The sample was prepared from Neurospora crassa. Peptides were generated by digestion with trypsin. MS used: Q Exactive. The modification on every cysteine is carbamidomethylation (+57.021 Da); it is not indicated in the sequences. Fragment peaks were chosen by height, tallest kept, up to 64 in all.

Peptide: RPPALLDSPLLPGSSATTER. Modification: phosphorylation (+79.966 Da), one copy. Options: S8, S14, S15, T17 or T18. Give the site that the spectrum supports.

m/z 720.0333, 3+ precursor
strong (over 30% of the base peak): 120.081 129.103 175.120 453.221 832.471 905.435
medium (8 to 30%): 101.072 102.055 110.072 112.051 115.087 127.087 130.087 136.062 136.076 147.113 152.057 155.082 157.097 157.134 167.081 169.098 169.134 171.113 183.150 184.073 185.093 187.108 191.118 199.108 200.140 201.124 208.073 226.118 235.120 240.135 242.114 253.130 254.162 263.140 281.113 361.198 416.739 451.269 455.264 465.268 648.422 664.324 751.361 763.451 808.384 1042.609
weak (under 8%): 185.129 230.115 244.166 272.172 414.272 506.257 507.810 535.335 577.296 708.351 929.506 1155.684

S8 bears the modification, and the peptide is RPPALLDS[Phospho]PLLPGSSATTER. y9++ at 453.221, y8 at 808.384 and y9 at 905.435: consistent with S8, not with S14. The site that agrees with y9++ at 453.221, y8 at 808.384 and y9 at 905.435 is S8 and not S15. The assignment to S8 agrees with y9++ at 453.221, y8 at 808.384 and y9 at 905.435, while the assignment to T17 does not.

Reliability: 0.99
Ions assigned:
175.12 → y1
506.26 → y4
577.30 → y5
664.32 → y6
751.36 → y7
808.38 → y8
905.44 → y9
453.22 → y9++
254.16 → b2
535.34 → b5
648.42 → b6
763.45 → b7
832.47 → b8-H3PO4
416.74 → b8-H3PO4++
465.27 → b9-H3PO4++
1042.61 → b10-H3PO4
1155.68 → b11-H3PO4
242.11 → int. PGS
102.06 → immonium E